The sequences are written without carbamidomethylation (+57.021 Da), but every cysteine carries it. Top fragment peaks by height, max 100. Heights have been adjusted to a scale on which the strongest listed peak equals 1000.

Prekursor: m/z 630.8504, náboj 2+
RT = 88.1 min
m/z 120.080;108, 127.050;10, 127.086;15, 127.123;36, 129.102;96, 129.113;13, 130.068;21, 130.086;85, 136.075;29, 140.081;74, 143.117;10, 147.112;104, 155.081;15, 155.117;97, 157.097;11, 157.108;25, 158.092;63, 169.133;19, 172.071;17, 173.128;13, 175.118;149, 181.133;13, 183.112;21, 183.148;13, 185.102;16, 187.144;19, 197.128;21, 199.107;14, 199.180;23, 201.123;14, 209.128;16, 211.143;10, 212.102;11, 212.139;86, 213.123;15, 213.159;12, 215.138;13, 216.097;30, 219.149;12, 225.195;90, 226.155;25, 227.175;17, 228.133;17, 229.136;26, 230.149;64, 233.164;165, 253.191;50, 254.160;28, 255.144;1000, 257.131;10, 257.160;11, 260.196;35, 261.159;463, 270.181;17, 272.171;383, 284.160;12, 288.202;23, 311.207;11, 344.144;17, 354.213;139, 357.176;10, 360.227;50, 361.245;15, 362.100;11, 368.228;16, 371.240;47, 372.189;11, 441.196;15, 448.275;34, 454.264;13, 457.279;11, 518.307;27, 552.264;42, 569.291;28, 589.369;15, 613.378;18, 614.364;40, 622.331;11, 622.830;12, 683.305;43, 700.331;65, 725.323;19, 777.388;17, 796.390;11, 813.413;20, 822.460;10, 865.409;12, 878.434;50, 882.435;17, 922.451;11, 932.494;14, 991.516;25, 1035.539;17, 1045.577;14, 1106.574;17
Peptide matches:
#1 [Delta:H(2)C(2)]-KALDDMISTLK (prob. 0.90)
Monoisotopic mass: 1259.6795 Da
Precursor mass error: +5.3 ppm
Share of listed intensity explained: 18%
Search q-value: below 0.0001
Protein's organism: Homo sapiens
Neutral mass: 1259.686 Da
Assigned peaks: a1 (127.123), y1-H2O (129.102), y1-NH3 (130.086), y1 (147.112), b1 (155.117), b2-NH3 (209.128), b2 (226.155), y2 (260.196), y3 (361.245), y4 (448.275), b4 (454.264), b5-NH3 (552.264), b5 (569.291), p-NH3++ (622.331), p-NH3++ isotope (622.830), b6-NH3 (683.305), b6 (700.331), b7-NH3 (796.390), b7 (813.413), b8-H2O (882.435), y8 (922.451), y9 (1035.539), y10 (1106.574)

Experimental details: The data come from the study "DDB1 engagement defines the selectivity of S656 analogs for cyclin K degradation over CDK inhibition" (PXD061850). Origin (species): Homo sapiens. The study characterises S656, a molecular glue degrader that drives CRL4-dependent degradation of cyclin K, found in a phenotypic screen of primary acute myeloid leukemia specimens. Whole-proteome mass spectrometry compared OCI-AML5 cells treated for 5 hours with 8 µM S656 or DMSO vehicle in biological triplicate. Conditions of this sample: strain: OCI-AML5; material: cells. The protein sample was treated with trypsin for digestion. The instrument in this experiment was Q Exactive HF; ions were fragmented by HCD.